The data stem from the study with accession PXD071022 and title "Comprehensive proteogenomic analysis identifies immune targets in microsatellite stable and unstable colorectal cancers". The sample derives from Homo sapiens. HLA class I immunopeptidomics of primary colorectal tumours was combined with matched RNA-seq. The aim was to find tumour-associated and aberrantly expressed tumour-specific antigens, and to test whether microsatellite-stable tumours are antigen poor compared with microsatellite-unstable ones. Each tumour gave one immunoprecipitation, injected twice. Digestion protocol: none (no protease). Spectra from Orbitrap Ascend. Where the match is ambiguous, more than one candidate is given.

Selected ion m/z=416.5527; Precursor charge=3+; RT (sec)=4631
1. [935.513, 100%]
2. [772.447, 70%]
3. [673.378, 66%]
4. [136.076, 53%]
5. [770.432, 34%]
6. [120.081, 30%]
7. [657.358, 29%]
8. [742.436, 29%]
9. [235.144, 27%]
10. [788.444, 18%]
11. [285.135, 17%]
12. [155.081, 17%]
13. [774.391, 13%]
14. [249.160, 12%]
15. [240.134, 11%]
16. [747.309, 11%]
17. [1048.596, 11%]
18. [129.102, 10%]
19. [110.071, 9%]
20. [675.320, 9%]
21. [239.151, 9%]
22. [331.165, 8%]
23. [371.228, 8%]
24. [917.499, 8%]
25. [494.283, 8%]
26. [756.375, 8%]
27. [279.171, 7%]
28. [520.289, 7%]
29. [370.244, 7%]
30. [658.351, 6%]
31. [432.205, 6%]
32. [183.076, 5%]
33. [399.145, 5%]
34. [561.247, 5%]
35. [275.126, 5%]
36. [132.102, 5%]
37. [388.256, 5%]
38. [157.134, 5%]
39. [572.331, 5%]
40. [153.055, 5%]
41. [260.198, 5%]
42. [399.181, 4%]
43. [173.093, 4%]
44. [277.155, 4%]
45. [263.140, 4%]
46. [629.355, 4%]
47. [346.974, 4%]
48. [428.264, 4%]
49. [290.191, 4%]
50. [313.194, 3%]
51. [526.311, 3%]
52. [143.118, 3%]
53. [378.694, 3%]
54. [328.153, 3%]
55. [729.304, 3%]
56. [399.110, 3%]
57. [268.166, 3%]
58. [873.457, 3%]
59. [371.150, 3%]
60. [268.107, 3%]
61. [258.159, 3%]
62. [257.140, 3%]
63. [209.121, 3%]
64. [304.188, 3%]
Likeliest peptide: FHFEEGIQKL
P(correct): 0.90
Alternatives: none
Elemental formula: C59H86N14O16; Precursor error: +1.3 ppm; Cleavages seen: 7 of 9; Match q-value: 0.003; Source protein: FRAS1-related extracellular matrix protein 1 (FREM1, Q5H8C1); Location: 2021-2030; Residues the ladder does not order: F1-H2, E5-G6
Annotation: 132.102 [y1 +L], 260.198 [y2 +K], 388.256 [y3 +Q], 285.135 [b2 +FH], 432.205 [b3 +F], 561.247 [b4 +E], 747.309 [b6 +EG], 370.244 [y3-H2O], 371.228 [y3-NH3], 729.304 [b6-H2O], 257.140 [a2], 110.071 [imm. H], 120.081 [imm. F]